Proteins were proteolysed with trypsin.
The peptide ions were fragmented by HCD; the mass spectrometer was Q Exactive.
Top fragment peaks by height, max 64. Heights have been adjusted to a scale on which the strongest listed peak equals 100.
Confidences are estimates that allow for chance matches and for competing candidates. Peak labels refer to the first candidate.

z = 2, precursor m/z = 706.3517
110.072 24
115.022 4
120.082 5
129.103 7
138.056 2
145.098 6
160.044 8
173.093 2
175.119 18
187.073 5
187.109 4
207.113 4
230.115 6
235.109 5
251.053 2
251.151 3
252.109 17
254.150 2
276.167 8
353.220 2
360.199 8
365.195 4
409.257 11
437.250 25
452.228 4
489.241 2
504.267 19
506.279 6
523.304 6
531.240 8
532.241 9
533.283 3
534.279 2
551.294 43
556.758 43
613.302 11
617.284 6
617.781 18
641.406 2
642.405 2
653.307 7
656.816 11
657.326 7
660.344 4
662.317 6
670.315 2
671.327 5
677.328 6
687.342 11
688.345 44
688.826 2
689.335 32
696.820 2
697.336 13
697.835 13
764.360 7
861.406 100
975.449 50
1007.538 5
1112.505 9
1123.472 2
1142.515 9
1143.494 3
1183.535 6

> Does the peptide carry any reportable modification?
Modifications to report: none.

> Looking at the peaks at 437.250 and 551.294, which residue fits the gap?
The two peaks differ by 114.044; this matches asparagine (N), residue mass 114.043.

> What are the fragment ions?
110.07,imm H
175.12,y1
187.07,internal EG
187.11,b2
251.15,internal IH
252.11,internal HN
360.20,y3
365.20,internal IHN
409.26,a4
437.25,b4
452.23,internal SIHN
489.24,y4
533.28,b5-H2O
551.29,b5
556.76,y10 2+
613.30,y11 2+
656.82,y12 2+
677.33,y6
697.84,parent-NH3 2+
764.36,y7
861.41,y8
975.45,y9
1112.51,y10

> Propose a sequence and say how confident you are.
VSIHNPSSTEGQR (almost certain, 99%)

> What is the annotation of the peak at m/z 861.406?
What appears at m/z 861.406 is y8, namely the last 8 residues (PSSTEGQR), charge 1+.

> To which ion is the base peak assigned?
The ion observed at m/z 861.406 is y8. It represents the last 8 residues (PSSTEGQR), charge 1+.

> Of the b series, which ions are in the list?
b2, b4 and b5.